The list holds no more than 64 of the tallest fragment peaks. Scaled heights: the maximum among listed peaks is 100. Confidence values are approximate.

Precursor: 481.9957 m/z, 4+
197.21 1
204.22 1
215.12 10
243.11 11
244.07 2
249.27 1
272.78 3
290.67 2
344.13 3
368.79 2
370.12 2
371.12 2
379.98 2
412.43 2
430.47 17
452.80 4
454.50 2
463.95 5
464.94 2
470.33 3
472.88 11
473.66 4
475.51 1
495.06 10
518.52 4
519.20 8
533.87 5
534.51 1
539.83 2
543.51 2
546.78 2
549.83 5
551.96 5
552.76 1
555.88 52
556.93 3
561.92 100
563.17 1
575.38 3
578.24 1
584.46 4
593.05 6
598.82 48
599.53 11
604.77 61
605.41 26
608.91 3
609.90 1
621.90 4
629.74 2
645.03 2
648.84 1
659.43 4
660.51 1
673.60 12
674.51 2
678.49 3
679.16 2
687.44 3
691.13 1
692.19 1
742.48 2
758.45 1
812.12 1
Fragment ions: 272.78 y5^2+ | 659.43 y6 +D | 551.96 y10^2+ | 673.60 y13^2+ +GAD | 495.06 y14^3+ +H | 561.92 y16^3+ +EA | 604.77 y17^3+ +E | 243.11 b2 +LE | 290.67 b5^2+ +EAH | 533.87 b10^2+ | 584.46 b11^2+ +T | 555.88 y16-18^3+ | 598.82 y17-18^3+ | 215.12 a2 | 344.13 a3 | 430.47 y8^2+ or y12^3+ | 660.51 y6 isotope
Peptide call: LEEAHGADQDTVDKIVGK (prob. 99%)
Formula: C81H133N23O31
Calculated monoisotopic mass: 1923.9538 Da
Bond coverage: 9 of 17
Protein: PRP1 splicing factor N-terminal domain-containing protein (CHLRE_14g633650v5, A0A2K3CYX5)
Location: 470-487
Species: Chlamydomonas reinhardtii
Stretches of unproven order: E3-A4, G6-D8, Q9-D10, K14-K18

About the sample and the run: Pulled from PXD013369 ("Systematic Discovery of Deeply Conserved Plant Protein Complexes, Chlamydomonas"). The material is from Chlamydomonas reinhardtii. The sample: run type: fraction series; strain: UTEX 2337 (cell wall-less); material: whole cells; extract: nuclear extract (CelLytic PN kit); method: size exclusion fractionation (BioSep-SEC-s4000), Orbitrap Fusion; fraction: 27. Digestion enzyme: trypsin. The fragment scans are low resolution (about ±0.5 m/z).